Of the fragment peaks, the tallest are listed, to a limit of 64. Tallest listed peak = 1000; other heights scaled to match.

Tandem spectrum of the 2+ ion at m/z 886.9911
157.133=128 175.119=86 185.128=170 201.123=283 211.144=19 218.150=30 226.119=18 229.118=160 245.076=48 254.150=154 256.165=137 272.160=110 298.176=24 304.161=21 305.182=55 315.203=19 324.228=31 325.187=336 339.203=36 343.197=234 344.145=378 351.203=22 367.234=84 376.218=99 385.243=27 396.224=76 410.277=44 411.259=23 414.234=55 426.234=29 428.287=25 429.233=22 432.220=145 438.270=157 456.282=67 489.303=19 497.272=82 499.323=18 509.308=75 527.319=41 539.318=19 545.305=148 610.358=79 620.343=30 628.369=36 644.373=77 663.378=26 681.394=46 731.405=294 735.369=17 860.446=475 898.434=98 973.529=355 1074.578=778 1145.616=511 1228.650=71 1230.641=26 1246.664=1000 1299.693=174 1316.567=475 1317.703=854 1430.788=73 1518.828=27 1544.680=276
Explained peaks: 175.119 [y1 +R] | 304.161 [y2 +E] | 432.220 [y3 +Q] | 545.305 [y4 +I] | 644.373 [y5 +V] | 731.405 [y6 +S] | 860.446 [y7 +E] | 973.529 [y8 +L] | 1074.578 [y9 +T] | 1145.616 [y10 +A] | 1246.664 [y11 +T] | 1317.703 [y12 +A] | 1430.788 [y13 +L] | 185.128 [b2 +AL] | 256.165 [b3 +A] | 343.197 [b4 +S] | 456.282 [b5 +L] | 527.319 [b6 +A] | 628.369 [b7 +T] | 1228.650 [y11-H2O] | 1299.693 [y12-H2O] | 325.187 [b4-H2O] | 438.270 [b5-H2O] | 509.308 [b6-H2O] | 610.358 [b7-H2O] | 681.394 [b8-H2O] | 157.133 [a2] | 315.203 [a4] | 428.287 [a5] | 499.323 [a6] | 201.123 [internal-SL] | 254.150 [internal-LAS-H2O] | 272.160 [internal-LAS] | 385.243 [internal-LASL] | 429.233 [internal-LESV]
Suggested sequence: ALASLATATLESVIQER [almost certain]
Chemical formula: C76H133N21O27
Theoretical neutral mass: 1771.9680 Da
Precursor mass error: -0.2 ppm
Share of listed intensity explained: 76%
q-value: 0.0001
Source protein: DNA-directed RNA polymerase III subunit RPC3 (Polr3c, Q9D483)
Protein positions: 340-356
Species: Mus musculus
Order taken from the database: A1-L2

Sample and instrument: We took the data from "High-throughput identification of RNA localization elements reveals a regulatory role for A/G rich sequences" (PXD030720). This one is from Mus musculus. Sample details: material: RNA pull-down eluate from differentiated neuronal cell lysate; extract: desthiobiotinylated RNA affinity purification. Protease used: trypsin. The instrument in this experiment was Q Exactive HF. Peaks come from MaxQuant's processed lists, in which most multiply charged fragments are given as 1+.